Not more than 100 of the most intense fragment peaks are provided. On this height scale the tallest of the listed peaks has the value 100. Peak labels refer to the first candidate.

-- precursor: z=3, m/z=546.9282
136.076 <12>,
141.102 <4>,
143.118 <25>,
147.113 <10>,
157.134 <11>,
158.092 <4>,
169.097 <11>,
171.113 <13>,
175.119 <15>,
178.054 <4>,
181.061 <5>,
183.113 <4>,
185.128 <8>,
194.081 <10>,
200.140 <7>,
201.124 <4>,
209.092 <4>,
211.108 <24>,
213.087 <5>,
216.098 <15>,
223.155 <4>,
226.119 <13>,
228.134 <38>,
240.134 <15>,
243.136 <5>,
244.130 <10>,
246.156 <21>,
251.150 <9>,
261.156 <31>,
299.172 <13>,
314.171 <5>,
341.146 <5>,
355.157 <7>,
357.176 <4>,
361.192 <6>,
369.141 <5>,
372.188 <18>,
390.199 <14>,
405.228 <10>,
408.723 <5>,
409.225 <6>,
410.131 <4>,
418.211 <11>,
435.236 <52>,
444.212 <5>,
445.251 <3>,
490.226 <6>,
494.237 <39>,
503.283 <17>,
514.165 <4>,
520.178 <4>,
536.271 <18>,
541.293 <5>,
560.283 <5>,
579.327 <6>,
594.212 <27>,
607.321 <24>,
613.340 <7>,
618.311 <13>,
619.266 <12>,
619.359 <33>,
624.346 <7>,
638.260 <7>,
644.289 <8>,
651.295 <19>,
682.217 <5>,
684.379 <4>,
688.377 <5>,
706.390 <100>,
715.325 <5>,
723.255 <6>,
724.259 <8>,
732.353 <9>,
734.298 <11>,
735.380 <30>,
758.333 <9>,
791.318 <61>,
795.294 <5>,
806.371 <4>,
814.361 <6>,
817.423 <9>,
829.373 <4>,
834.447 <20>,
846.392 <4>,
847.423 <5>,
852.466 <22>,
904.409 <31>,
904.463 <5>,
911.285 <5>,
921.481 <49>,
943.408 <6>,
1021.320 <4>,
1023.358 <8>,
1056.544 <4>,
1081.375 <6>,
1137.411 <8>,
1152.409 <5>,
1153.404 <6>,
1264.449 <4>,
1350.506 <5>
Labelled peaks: {"175.119": "y1", "246.156": "y2", "490.226": "y4", "619.266": "y5", "734.298": "y6", "791.318": "y7", "904.409": "y8", "251.150": "b2", "494.237": "b4", "607.321": "b5", "735.380": "b6", "158.092": "y1-NH3", "223.155": "a2", "579.327": "a5", "299.172": "QLG internal", "357.176": "LQD internal"}
Putative IDs:
#1 HLQDLQLGDEEDAR - 99%
Mods: none
Theoretical neutral mass: 1637.7645 Da
Precursor error: -1.1 ppm
Bond coverage: 10 of 13
Species: Mus musculus

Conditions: Sample: Mus musculus. The proteins were cleaved with trypsin. The mass spectrometer used for acquisition was Orbitrap Fusion Lumos. The software merged each recognised isotope cluster into one peak at charge 1.